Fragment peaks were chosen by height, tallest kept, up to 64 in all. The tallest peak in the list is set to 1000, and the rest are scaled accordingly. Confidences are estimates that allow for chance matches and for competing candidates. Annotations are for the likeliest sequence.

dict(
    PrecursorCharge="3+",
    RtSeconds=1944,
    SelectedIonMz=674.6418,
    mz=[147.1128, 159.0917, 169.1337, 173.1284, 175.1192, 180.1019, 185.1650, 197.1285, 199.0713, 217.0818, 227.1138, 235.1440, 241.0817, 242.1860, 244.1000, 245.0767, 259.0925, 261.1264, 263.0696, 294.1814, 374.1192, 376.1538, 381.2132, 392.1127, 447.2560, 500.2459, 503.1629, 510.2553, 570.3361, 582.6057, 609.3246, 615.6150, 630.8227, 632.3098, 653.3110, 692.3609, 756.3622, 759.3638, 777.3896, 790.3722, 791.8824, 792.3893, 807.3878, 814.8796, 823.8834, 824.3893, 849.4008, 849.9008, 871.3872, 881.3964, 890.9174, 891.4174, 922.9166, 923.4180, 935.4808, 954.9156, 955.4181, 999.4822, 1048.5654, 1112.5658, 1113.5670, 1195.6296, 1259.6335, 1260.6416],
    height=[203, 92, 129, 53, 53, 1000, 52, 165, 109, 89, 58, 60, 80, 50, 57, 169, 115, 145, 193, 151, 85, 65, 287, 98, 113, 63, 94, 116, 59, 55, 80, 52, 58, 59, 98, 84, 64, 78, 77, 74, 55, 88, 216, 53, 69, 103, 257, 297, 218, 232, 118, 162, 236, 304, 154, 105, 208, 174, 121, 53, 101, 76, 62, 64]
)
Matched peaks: 147.1128 = y1; 294.1814 = y2; 381.2132 = y3; 510.2553 = y4; 609.3246 = y5; 756.3622 = y6; 871.3872 = y7; 999.4822 = y8; 500.2459 = y8^2+; 1112.5658 = y9; 1259.6335 = y10; 759.3638 = y12^2+; 823.8834 = y13^2+; 881.3964 = y14^2+; 954.9156 = y15^2+; 261.1264 = b2; 376.1538 = b3; 692.3609 = y6-CH4SO; 807.3878 = y7-CH4SO; 935.4808 = y8-CH4SO; 1048.5654 = y9-CH4SO; 1195.6296 = y10-CH4SO; 791.8824 = y13-CH4SO^2+; 814.8796 = y13-H2O^2+; 849.4008 = y14-CH4SO^2+; 922.9166 = y15-CH4SO^2+; 197.1285 = b2-CH4SO; 653.3110 = p-CH4SO^3+; 374.1192 = internal DEE; 392.1127 = internal M[Oxidation]DE; 503.1629 = internal DEEE; 792.3893 = y13-CH4SO^2+ isotope; 824.3893 = y13^2+ isotope; 849.9008 = y14-CH4SO^2+ isotope; 923.4180 = y15-CH4SO^2+ isotope; 955.4181 = y15^2+ isotope; 1260.6416 = y10 isotope
Putative IDs:
1. IM[Oxidation]DEEEFLKDM[Oxidation]VESFK (prob. 99%)
Mods: oxidation on M2 and oxidation on M11; Chemical formula: C88H136N18O32S2; Theoretical neutral mass: 2020.9009 Da; Precursor error: +1.3 ppm; Matched intensity: 60%; From protein: Pyruvate/ketoisovalerate oxidoreductase, gamma subunit (Cthe_2390, A3DI13); Protein positions: 150-165; Observed mass: 2020.904 Da

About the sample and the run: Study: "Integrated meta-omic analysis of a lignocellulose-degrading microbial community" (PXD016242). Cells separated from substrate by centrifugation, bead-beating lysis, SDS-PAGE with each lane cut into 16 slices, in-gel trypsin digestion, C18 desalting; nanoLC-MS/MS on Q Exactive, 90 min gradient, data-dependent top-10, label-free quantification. The sample: organism: SEM1b microbial consortium (Ruminiclostridium thermocellum, Coprothermobacter proteolyticus, Methanothermobacter thermautotrophicus and others); material: cells from culture; medium: spruce cellulose medium; time: 13 h. Digestion enzyme: trypsin. Instrument used: Q Exactive. Fragmentation used: HCD.